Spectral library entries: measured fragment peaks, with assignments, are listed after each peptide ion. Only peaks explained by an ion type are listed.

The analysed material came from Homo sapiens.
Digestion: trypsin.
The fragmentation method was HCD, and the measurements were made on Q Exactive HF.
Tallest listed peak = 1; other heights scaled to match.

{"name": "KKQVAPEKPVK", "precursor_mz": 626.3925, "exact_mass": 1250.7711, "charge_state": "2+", "ms2": [[1123.6781, 0.14, "y10"], [1106.6682, 0.07, "y10-NH3"], [1105.6908, 0.07, "b10"], [995.5890, 0.58, "y9"], [978.5652, 0.26, "y9-NH3"], [909.5570, 0.32, "b8"], [867.5278, 0.50, "y8"], [781.4625, 0.20, "b7"], [768.4592, 0.52, "y7"], [697.4268, 0.65, "y6"], [617.8875, 0.31, "parent-NH3^2+"], [617.3908, 0.18, "parent-H2O^2+"], [600.3602, 0.06, "y5"], [562.3467, 0.66, "y10^2+"], [555.3625, 0.46, "b5"], [553.3439, 0.28, "b10^2+"], [551.3173, 0.06, "PEKPV internal"], [538.3403, 0.10, "b5-NH3"], [489.7884, 0.12, "y9-NH3^2+"], [489.2948, 0.09, "y9-H2O^2+"], [484.3241, 0.23, "b4"], [471.3280, 0.29, "y4"], [466.3171, 0.06, "b4-H2O"], [455.2757, 0.09, "b8^2+"], [426.2345, 0.11, "APEK internal"], [385.2569, 0.20, "b3"], [367.2459, 0.15, "b3-H2O"], [355.1995, 0.29, "PEK internal"], [343.2347, 0.62, "y3"], [325.2257, 0.10, "y3-H2O"], [299.1717, 0.05, "QVA internal"], [257.1968, 0.40, "b2"], [240.1719, 0.07, "b2-NH3"], [228.1345, 0.06, "QV internal"], [227.1022, 0.06, "PE internal"], [200.1405, 0.06, "QV-CO internal"], [197.1282, 0.11, "PV internal"], [169.1339, 0.13, "PV-CO internal"], [147.1133, 0.23, "y1"], [130.0875, 0.08, "y1-NH3"], [129.1026, 1.00, "y1-H2O"], [101.1081, 0.07, "a1"]]}
Conf.: almost certain